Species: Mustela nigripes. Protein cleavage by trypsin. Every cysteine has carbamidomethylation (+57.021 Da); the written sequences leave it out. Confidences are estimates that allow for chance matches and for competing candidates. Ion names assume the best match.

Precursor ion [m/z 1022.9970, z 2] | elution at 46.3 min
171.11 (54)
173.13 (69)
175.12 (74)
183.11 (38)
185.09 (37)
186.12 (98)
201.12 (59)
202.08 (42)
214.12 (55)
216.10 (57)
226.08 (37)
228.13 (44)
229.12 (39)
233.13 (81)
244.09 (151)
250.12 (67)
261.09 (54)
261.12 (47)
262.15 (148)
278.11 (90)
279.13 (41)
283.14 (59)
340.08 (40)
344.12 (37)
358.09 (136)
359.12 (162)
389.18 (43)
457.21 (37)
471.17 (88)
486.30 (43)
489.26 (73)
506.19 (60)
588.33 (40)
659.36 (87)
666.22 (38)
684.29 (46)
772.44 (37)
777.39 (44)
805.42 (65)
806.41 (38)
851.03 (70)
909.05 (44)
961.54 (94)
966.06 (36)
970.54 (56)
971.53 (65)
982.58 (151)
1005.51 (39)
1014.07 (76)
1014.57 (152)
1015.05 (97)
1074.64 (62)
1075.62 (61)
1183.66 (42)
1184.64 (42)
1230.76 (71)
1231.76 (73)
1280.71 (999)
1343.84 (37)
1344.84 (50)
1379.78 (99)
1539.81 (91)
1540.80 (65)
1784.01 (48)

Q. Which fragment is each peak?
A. 1280.71 y11 | 359.12 b3 | 244.09 b2 | 982.58 y8 | 1379.78 y12 | 1539.81 y13 | 659.36 y5 | 175.12 y1 | 489.26 y3 | 506.19 b4 | 216.10 a2 | 171.11 AV internal | 1183.66 y10 | 202.08 SN internal | 588.33 y4 | 666.22 b5 | 185.09 PS internal | 772.44 y6 | 226.08 b2-18

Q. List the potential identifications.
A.
1. NEDFCVPSNPLLAVWQR (confident, 99%)

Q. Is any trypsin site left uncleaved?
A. The peptide contains none.